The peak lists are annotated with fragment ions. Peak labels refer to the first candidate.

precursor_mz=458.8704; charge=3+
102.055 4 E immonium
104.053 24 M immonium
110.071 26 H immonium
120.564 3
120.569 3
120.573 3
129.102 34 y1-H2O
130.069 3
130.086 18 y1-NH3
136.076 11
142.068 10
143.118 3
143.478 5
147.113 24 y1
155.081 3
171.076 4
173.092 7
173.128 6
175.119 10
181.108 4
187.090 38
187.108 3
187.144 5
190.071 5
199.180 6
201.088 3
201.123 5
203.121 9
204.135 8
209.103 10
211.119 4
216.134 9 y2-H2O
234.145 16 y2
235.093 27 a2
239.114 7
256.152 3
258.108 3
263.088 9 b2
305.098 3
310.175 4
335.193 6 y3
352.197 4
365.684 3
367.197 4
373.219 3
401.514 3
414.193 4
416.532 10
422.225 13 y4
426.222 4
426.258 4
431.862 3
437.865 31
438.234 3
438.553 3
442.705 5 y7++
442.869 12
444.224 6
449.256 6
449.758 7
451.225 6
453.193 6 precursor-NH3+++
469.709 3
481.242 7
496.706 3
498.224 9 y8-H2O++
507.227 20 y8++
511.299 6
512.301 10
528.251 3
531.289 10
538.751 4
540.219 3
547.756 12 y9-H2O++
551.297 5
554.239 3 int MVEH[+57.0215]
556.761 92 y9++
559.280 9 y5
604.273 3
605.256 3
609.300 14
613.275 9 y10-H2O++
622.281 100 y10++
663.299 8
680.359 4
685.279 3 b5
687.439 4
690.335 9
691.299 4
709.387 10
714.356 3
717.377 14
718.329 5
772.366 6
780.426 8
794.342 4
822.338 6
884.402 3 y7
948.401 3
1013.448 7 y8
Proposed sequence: MMVEH[+57.0215]MHSTSK
Probability correct: 85%
Modifications: carbamidomethylation on H5
Matched intensity: 51%
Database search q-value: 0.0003

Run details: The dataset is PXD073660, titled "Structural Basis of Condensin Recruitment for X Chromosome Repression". The biological material was derived from Caenorhabditis elegans. Recombinant proteins cross-linked with 0.5 mM BS3, cross-linked bands excised from SDS-PAGE, in-gel trypsin digest; Vanquish Neo with 50 cm µPAC Neo column, 60 min gradient; Orbitrap Ascend DDA, stepped HCD. Recorded for this sample: treatment: BS3 cross-linking; dose: 0.5 mM BS3; extract: in-gel trypsin digest of cross-linked bands. Enzyme used for proteolysis: trypsin. What were the spectra measured on? Orbitrap Ascend.